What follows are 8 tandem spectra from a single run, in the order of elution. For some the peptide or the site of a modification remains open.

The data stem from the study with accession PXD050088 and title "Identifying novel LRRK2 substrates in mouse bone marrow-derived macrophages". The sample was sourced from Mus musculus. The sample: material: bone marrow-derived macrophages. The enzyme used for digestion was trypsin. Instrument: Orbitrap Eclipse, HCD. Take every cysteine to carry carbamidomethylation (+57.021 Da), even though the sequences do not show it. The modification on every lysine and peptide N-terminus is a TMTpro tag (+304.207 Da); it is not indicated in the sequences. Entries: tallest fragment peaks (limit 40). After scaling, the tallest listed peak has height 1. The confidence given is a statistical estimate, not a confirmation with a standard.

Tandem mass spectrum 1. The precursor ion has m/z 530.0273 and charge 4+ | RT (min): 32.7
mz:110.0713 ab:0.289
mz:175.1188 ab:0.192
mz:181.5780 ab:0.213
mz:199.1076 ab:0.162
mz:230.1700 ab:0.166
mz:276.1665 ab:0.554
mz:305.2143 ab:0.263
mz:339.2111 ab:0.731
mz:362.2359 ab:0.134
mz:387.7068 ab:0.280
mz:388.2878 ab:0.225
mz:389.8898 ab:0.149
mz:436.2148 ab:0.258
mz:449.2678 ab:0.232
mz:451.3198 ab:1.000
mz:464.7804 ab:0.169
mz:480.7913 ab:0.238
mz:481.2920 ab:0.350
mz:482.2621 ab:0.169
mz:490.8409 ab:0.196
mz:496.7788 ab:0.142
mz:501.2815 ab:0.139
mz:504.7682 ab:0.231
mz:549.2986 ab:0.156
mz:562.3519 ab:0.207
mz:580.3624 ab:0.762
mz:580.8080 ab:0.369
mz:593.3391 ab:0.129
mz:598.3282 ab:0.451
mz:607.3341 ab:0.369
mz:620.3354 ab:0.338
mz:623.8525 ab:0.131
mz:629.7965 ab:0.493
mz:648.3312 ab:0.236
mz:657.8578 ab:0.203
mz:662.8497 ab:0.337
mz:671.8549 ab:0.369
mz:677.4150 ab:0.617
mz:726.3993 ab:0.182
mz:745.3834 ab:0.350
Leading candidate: GSTS[+79.9663]STRLHEPEK (40%); GSTSS[+79.9663]TRLHEPEK (25%); GST[+79.9663]SSTRLHEPEK (20%); GSTSST[+79.9663]RLHEPEK (10%)
These differ only in where the modification sits.
Measured neutral mass: 2116.080 Da
Fragment matches (first sequence): Imm-H (110.0713), intact tag (305.2143), y3 2+ (339.2111), b1 (362.2359), b2 (449.2678), y1 (451.3198), b7-H3PO4 2+ (482.2621), y2-H2O (562.3519), y2 (580.3624), b9-H3PO4 2+ (607.3341), b10-H3PO4 2+ (671.8549), y3 (677.4150)

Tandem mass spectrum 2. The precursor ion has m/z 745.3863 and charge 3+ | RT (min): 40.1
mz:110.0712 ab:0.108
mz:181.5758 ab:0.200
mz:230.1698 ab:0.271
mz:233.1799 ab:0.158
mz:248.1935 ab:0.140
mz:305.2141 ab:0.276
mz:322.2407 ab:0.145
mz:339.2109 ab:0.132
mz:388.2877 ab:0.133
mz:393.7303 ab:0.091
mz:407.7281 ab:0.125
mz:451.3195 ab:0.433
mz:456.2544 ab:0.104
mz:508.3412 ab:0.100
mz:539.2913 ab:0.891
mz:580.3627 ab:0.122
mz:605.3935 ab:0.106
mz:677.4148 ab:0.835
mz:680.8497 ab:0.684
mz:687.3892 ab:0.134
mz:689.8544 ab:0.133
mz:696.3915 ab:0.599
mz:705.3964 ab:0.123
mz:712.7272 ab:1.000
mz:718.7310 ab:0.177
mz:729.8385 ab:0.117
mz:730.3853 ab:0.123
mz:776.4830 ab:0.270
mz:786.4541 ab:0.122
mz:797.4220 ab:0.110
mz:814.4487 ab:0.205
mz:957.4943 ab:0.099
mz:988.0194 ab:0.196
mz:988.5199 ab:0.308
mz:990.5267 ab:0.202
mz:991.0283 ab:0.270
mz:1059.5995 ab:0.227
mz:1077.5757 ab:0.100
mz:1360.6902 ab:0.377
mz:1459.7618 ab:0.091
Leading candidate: SHREPPS[+79.9663]PADVPEK (99%)
Modifications: phosphorylation on S7 | Theoretical neutral mass: 2233.1389 Da | Cleavages seen: 7 of 13 | Source protein: Phosphofurin acidic cluster sorting protein 2 (Pacs2, Q3V3Q7) | Organism: Mus musculus | Measured neutral mass: 2233.137 Da
Fragment matches: Imm-H (110.0712), intact tag (305.2141), y3 2+ (339.2109), b4 2+ (407.7281), y1 (451.3195), b5 2+ (456.2544), b7-H3PO4 2+ (539.2913), y2 (580.3627), y3 (677.4148), b10-H3PO4 2+ (680.8497), precursor-H3PO4 3+ (712.7272), b10 2+ (729.8385), b11-H3PO4 2+ (730.3853), y4 (776.4830), a4 (786.4541), b4-NH3 (797.4220), b4 (814.4487), y7 (1059.5995), b7-H3PO4 (1077.5757), b10-H3PO4 (1360.6902), b11-H3PO4 (1459.7618)

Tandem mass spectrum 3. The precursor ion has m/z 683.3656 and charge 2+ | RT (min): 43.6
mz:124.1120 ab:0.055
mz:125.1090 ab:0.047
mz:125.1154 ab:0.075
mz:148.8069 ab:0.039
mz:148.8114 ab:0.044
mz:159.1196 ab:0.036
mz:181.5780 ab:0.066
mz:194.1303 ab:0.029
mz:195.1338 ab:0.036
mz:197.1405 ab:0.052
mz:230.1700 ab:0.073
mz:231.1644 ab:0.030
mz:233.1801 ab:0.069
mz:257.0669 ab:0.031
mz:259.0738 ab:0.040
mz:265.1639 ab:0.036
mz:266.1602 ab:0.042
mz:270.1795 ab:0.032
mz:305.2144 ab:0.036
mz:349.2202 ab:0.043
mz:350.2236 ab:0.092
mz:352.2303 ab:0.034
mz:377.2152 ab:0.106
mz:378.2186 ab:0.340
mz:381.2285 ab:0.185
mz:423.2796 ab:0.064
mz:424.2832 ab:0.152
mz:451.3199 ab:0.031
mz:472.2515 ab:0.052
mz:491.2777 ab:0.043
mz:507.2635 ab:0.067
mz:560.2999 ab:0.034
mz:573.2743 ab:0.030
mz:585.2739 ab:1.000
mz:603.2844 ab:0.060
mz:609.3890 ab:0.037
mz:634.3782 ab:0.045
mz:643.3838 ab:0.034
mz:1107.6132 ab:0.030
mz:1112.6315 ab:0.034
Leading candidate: ADS[+79.9663]VSAK (90%)
Modifications: phosphorylation on S3 | Theoretical neutral mass: 1364.7198 Da | Cleavages seen: 3 of 6 | Source protein: Treacle protein (Tcof1, O08784) | Organism: Mus musculus | Measured neutral mass: 1364.717 Da
Fragment matches: intact tag (305.2144), y1 (451.3199), b2 (491.2777), b3-H3PO4 (560.2999), y3 (609.3890), precursor-H3PO4 2+ (634.3782)

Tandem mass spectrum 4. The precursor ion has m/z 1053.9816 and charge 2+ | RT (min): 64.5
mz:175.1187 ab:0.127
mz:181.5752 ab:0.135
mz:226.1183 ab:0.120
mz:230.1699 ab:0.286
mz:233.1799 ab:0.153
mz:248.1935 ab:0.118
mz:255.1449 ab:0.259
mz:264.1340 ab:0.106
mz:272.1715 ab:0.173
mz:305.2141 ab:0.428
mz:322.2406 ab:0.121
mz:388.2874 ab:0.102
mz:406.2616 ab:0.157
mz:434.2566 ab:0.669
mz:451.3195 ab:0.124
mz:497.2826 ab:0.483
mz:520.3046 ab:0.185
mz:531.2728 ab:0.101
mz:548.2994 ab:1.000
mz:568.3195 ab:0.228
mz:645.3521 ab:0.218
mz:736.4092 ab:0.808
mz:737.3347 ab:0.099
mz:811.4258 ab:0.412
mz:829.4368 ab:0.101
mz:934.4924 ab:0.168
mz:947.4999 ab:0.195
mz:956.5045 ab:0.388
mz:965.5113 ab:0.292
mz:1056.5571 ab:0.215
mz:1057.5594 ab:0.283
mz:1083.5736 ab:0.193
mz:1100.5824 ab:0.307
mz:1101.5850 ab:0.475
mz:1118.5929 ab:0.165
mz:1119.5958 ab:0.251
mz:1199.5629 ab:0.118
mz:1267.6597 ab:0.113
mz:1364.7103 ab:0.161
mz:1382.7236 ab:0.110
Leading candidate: ENPPS[+79.9663]PPTS[+79.9663]PAAPQPR (85%); ENPPS[+79.9663]PPT[+79.9663]SPAAPQPR (5%); ENPPSPPT[+79.9663]S[+79.9663]PAAPQPR (5%)
These differ only in where the modification sits.
Modifications: phosphorylation on S5 and phosphorylation on S9 | Theoretical neutral mass: 2105.9509 Da | Cleavages seen: 8 of 15 | Source protein: Swi5-dependent recombination DNA repair protein 1 homolog (Sfr1, Q8BP27) | Organism: Mus musculus | Measured neutral mass: 2105.949 Da
Fragment matches (first sequence): y1 (175.1187), int PQ (226.1183), y2-NH3 (255.1449), y2 (272.1715), intact tag (305.2141), a1 (406.2616), b1 (434.2566), y4 (497.2826), a2 (520.3046), b2-NH3 (531.2728), b2 (548.2994), y5 (568.3195), b3 (645.3521), y7 (736.4092), b5-H3PO4 (811.4258), y11-H3PO4 (1100.5824)

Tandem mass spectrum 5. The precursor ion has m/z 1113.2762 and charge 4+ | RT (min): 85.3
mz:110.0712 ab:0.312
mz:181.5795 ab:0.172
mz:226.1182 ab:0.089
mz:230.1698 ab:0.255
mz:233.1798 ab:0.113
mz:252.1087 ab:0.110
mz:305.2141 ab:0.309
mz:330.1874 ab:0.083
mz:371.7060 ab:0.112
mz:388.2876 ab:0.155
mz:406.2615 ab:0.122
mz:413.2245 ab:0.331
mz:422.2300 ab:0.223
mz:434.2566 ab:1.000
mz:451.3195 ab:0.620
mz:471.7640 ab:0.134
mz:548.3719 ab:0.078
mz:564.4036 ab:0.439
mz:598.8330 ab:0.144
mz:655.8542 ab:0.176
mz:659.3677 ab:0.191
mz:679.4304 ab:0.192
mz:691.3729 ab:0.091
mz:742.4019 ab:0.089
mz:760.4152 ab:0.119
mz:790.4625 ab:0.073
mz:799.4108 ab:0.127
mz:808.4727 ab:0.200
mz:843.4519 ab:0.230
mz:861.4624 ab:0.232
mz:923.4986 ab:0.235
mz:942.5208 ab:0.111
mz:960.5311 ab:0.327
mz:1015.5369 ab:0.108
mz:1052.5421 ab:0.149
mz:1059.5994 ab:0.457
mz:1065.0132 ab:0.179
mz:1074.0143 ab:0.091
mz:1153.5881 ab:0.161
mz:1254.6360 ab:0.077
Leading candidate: EPQTTVVHNATDGIKGS[+79.9663]TES[+79.9663]CNTTTEDEDLK (35%); EPQTTVVHNATDGIKGST[+79.9663]ES[+79.9663]CNTTTEDEDLK (15%); EPQTTVVHNATDGIKGS[+79.9663]T[+79.9663]ESCNTTTEDEDLK (15%); EPQTTVVHNATDGIKGSTES[+79.9663]CNT[+79.9663]TTEDEDLK (10%); another sequence or form (25%)
These differ only in where the modification sits.
Measured neutral mass: 4449.076 Da
Fragment matches (first sequence): Imm-H (110.0712), int PQ (226.1182), int HN (252.1087), intact tag (305.2141), a1 (406.2615), b1 (434.2566), y1 (451.3195), y2 (564.4036), b8 2+ (598.8330), b9 2+ (655.8542), b3 (659.3677), y3 (679.4304), b10 2+ (691.3729), b4-H2O (742.4019), b4 (760.4152), y4-H2O (790.4625), b12 2+ (799.4108), y4 (808.4727), b5-H2O (843.4519), b5 (861.4624), y5 (923.4986), b6-H2O (942.5208), b6 (960.5311), y6 (1052.5421), b7 (1059.5994), y7 (1153.5881), y8 (1254.6360)

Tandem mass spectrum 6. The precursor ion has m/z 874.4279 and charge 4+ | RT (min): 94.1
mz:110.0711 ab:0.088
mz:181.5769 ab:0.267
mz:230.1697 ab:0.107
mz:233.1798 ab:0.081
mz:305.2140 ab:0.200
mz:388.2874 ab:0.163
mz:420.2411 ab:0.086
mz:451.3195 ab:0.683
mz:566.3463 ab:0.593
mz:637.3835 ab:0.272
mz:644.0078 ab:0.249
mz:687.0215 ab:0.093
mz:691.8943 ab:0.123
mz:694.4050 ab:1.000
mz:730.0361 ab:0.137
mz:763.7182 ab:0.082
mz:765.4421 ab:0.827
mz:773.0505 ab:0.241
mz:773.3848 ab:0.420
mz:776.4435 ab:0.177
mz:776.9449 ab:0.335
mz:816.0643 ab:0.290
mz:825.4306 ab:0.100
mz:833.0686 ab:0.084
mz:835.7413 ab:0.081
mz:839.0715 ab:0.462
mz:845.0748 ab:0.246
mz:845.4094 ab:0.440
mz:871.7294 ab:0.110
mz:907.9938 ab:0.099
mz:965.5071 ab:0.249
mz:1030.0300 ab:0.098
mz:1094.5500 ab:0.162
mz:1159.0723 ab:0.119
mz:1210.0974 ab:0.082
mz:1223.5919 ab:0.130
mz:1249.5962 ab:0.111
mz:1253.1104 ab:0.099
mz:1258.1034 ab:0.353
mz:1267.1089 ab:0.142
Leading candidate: DRHSALRLES[+79.9663]LYSDEEEESVAGADK (55%); DRHSALRLESLYS[+79.9663]DEEEESVAGADK (35%); DRHS[+79.9663]ALRLESLYSDEEEESVAGADK (5%)
These differ only in where the modification sits.
Source protein: Solute carrier family 12 member 4 (Slc12a4, Q9JIS8) | Organism: Mus musculus | Measured neutral mass: 3493.682 Da
Fragment matches (first sequence): Imm-H (110.0711), intact tag (305.2140), b1 (420.2411), y1 (451.3195), y2 (566.3463), y3 (637.3835), b9 2+ (691.8943), y4 (694.4050), y5 (765.4421), b13-H3PO4 2+ (907.9938), b14-H3PO4 2+ (965.5071), b15-H3PO4 2+ (1030.0300), b16-H3PO4 2+ (1094.5500), b17-H3PO4 2+ (1159.0723), b18-H3PO4 2+ (1223.5919), b19-H3PO4 2+ (1267.1089)

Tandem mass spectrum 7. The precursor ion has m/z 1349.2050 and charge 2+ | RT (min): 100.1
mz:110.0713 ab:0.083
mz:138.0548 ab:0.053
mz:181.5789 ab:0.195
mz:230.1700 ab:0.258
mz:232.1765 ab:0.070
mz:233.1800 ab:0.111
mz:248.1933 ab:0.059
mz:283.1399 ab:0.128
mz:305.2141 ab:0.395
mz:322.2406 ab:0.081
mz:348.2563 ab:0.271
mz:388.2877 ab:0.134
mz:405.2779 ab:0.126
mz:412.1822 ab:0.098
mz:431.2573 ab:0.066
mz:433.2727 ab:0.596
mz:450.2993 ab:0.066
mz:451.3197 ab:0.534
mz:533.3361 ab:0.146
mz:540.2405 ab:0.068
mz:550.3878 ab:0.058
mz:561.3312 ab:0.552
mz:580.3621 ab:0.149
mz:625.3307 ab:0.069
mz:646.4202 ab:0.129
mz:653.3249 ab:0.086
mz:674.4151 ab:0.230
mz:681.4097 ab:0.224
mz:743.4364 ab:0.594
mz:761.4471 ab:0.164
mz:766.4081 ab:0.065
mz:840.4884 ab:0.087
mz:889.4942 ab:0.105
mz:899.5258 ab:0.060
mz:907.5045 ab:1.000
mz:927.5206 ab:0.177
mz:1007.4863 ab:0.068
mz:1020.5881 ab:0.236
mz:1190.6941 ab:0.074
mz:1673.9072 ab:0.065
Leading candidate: QQLSPS[+79.9663]PGQEAGILPETEK (80%); QQLS[+79.9663]PSPGQEAGILPETEK (15%)
These differ only in where the modification sits.
Source protein: Cytoplasmic polyadenylation element-binding protein 4 (Cpeb4, Q7TN98) | Organism: Mus musculus | Measured neutral mass: 2696.395 Da
Fragment matches (first sequence): int PGQ (283.1399), intact tag (305.2141), a1 (405.2779), int PGQE (412.1822), b1 (433.2727), y1 (451.3197), a2 (533.3361), int PGQEAG (540.2405), b2 (561.3312), y2 (580.3621), a3 (646.4202), b3 (674.4151), y3 (681.4097), b4-H2O (743.4364), b4 (761.4471), b5-H2O (840.4884), y5-H2O (889.4942), y5 (907.5045), b6-H3PO4 (927.5206), b6-H2O (1007.4863), y6 (1020.5881), y8 (1190.6941)

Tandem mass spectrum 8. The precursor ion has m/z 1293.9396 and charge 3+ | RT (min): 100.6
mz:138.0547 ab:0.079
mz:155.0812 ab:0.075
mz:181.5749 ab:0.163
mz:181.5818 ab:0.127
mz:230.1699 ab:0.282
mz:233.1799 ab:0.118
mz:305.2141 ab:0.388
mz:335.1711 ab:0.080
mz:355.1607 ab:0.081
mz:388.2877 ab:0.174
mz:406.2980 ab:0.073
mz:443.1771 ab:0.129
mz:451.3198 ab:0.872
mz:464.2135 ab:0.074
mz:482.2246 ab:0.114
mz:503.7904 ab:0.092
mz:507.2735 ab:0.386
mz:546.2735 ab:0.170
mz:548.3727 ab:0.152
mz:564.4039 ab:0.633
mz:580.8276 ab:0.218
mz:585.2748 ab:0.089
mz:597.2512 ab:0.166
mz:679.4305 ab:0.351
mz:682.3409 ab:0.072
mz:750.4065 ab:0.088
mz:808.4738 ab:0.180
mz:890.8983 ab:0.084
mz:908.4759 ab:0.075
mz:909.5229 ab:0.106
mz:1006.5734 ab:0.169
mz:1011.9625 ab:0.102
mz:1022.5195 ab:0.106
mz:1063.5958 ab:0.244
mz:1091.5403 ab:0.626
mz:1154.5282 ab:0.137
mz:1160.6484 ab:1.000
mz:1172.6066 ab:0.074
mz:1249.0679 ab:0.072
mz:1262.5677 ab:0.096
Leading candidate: SDSRASNS[+79.9663]PEQSSCLEGLDSEVPGPTEDLK (90%)
Modifications: phosphorylation on S8 | Theoretical neutral mass: 3878.8014 Da | Cleavages seen: 12 of 29 | Source protein: Leucine-rich repeat flightless-interacting protein 1 (Lrrfip1, Q3UZ39) | Organism: Mus musculus | Measured neutral mass: 3878.797 Da
Fragment matches: int PG (155.0812), intact tag (305.2141), int PEQ (355.1607), int PTED (443.1771), y1 (451.3198), int PGPTE (482.2246), y6 2+ (503.7904), b2 (507.2735), b8-H3PO4 2+ (546.2735), y2 (564.4039), y8 2+ (580.8276), int PGPTED (597.2512), y3 (679.4305), b4 (750.4065), y4 (808.4738), b6 (908.4759), y5 (909.5229), y6 (1006.5734), b7 (1022.5195), y7 (1063.5958), b8-H3PO4 (1091.5403), y8 (1160.6484)